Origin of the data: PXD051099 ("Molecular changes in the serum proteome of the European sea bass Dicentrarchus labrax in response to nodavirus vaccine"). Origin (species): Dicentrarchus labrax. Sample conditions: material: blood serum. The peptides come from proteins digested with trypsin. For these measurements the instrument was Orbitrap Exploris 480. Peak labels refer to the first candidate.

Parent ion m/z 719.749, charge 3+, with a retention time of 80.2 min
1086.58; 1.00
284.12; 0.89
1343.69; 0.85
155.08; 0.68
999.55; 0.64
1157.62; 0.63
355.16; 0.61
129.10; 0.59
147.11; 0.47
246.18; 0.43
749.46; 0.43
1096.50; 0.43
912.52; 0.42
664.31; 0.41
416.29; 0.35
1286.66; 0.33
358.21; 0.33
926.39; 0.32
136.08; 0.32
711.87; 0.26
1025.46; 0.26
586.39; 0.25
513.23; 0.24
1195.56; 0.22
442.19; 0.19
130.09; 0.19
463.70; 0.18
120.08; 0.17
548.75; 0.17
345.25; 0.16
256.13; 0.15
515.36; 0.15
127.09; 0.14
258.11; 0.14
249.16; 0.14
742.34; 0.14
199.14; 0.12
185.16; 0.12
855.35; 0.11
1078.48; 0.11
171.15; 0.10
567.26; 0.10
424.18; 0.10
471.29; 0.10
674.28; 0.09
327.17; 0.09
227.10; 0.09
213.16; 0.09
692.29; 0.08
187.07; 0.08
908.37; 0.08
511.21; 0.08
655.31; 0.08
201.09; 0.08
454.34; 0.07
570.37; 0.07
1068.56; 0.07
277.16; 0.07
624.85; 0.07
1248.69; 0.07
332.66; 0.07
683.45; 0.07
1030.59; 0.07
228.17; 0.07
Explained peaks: 129.10 y1-H2O | 130.09 y1-NH3 | 136.08 Y immonium | 147.11 y1 | 185.16 a2 | 213.16 b2 | 358.21 y3 | 454.34 b4 | 471.29 y4 | 570.37 y5 | 683.45 y6 | 1030.59 y9 | 1343.69 b12-H2O
Best hit: VLKLPYQEGVSM(+15.99)LIVLPNK
Posterior probability: 90%
Alternatives: none close
Mods: oxidation on M12; Formula: C100H169N23O27S; Intensity explained: 21%; Cleavages seen: 8 of 18; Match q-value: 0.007; Taxon: Dicentrarchus labrax; Neutral mass: 2156.225 Da; Order not shown by the fragments: V1-L2, K3-L4, P5-V10, S11-L13, P17-N18